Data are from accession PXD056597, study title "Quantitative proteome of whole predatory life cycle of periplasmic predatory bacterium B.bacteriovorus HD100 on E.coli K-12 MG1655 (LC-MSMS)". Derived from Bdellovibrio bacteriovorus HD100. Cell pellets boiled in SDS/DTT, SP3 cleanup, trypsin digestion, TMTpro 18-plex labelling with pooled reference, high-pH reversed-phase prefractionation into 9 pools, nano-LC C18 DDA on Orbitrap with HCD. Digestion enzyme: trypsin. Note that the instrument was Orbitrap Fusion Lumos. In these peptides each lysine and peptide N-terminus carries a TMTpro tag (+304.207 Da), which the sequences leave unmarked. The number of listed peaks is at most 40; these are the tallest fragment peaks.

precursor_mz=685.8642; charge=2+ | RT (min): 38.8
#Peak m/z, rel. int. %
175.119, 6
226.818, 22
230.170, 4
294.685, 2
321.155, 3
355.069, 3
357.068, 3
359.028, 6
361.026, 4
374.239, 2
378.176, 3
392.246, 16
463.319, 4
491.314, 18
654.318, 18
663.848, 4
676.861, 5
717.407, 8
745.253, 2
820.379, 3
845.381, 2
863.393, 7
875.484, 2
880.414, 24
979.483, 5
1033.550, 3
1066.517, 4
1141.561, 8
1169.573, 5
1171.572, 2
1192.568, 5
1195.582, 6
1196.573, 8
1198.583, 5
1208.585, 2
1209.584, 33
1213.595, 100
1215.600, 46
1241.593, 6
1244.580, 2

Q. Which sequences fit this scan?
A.
1. SVPETGTGYR (99%)

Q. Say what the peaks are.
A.
y1: 175.119
y2-NH3: 321.155
y3-NH3: 378.176
b1: 392.246
a2: 463.319
b2: 491.314
y6: 654.318
parent-H2O++: 676.861
b4: 717.407
y8-NH3: 863.393
b6: 875.484
y8: 880.414
y9: 979.483
b8: 1033.550

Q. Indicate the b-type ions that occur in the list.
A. b1, b2, b4, b6 and b8.

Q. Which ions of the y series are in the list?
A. y1, y6, y8 and y9.